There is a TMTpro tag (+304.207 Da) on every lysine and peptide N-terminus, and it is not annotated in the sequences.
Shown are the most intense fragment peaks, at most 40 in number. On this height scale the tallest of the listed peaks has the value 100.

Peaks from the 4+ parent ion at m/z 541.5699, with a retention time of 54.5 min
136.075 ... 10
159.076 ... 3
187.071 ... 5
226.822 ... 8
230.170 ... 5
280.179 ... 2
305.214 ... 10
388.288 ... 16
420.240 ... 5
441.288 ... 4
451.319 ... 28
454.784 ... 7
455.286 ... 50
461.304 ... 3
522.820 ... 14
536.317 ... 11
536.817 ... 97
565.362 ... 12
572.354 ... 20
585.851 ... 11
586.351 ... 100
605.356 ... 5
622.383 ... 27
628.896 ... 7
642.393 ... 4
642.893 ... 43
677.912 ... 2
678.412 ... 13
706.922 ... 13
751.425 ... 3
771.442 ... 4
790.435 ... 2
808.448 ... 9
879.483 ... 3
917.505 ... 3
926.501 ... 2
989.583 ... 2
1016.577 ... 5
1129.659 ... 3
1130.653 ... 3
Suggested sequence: DGKYVLAGEGNK (99%)
Monoisotopic mass: 2162.2517 Da
Explained intensity: 77%
Bonds covered: 10 of 11
Precursor neutral mass: 2162.250 Da
Interpreted peaks: 136.075 -> imm Y | 159.076 -> internal GE-CO | 187.071 -> internal GE | 305.214 -> whole tag | 420.240 -> b1 | 451.319 -> y1 | 455.286 -> b3++ | 536.817 -> b4++ | 565.362 -> y2 | 586.351 -> b5++ | 605.356 -> y3-NH3 | 622.383 -> y3 | 642.893 -> b6++ | 678.412 -> b7++ | 706.922 -> b8++ | 751.425 -> y4 | 771.442 -> b9++ | 790.435 -> y5-H2O | 808.448 -> y5 | 879.483 -> y6

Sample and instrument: Proteolysis: trypsin. The instrument in this experiment was Orbitrap Fusion Lumos.